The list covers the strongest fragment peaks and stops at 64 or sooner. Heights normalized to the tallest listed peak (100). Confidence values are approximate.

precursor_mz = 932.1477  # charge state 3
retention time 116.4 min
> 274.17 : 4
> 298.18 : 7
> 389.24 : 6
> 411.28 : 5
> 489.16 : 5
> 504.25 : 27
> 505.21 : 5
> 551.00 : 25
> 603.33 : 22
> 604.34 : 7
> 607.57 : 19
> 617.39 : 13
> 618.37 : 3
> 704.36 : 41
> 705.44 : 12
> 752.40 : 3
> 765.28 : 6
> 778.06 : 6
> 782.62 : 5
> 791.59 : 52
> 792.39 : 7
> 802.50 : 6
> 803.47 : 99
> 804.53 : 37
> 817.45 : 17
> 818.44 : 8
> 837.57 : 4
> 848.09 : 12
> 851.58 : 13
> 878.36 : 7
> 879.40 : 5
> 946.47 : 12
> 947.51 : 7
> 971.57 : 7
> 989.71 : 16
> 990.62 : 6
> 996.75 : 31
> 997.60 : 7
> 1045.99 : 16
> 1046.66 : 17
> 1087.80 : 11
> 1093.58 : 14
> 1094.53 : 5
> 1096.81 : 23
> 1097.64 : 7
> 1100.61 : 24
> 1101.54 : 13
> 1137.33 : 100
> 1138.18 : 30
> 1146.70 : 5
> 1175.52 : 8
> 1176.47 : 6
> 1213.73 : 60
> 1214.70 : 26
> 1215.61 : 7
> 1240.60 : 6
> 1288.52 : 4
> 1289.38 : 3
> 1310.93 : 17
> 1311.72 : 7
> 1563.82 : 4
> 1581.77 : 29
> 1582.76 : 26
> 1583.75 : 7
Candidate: (tmtpro)-LQAWPAELPDEFFELTVDDVR - 0.99
Modified residues: a TMTpro tag on the N-terminus
Formula: C123[13C]7H193N27[15N]2O39
Monoisotopic mass: 2793.4186 Da
Precursor mass error: +1.0 ppm
Share of listed intensity explained: 83%
Backbone bonds with an ion: 15 of 20
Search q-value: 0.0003
Protein match: Tether containing UBX domain for GLUT4 (ASPSCR1, Q9BZE9)
Protein positions: 333-353
Protein's organism: Homo sapiens
Measured neutral mass: 2793.421 Da
Order not shown by the fragments: L1-A3, P5-A6, P9-E11
Identified fragments:
274.17	y2
389.24	y3
504.25	y4
603.33	y5
704.36	y6
817.45	y7
946.47	y8
1093.58	y9
1240.60	y10
1581.77	y13
791.59	y13++
848.09	y14++
996.75	y17++
617.39	b3
803.47	b4
971.57	b6
1100.61	b7
551.00	b7++
1213.73	b8
607.57	b8++
778.06	b11++
851.58	b12++
989.71	b14++
1045.99	b15++
1096.81	b16++
1310.93	b20++
1563.82	y13-H2O
1087.80	b16-H2O++
1137.33	b17-H2O++
505.21	y4 13C
604.34	y5 13C
618.37	b3 13C
705.44	y6 13C
804.53	b4 13C
818.44	y7 13C
947.51	y8 13C
1094.53	y9 13C
1101.54	b7 13C
1214.70	b8 13C
1582.76	y13 13C

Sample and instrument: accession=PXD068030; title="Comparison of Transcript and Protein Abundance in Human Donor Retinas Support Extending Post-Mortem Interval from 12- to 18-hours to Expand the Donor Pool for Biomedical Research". Species sampled: Homo sapiens. Enzyme used for proteolysis: trypsin. Acquired on Orbitrap Eclipse with CID. Fragment m/z values are accurate only to about 0.5.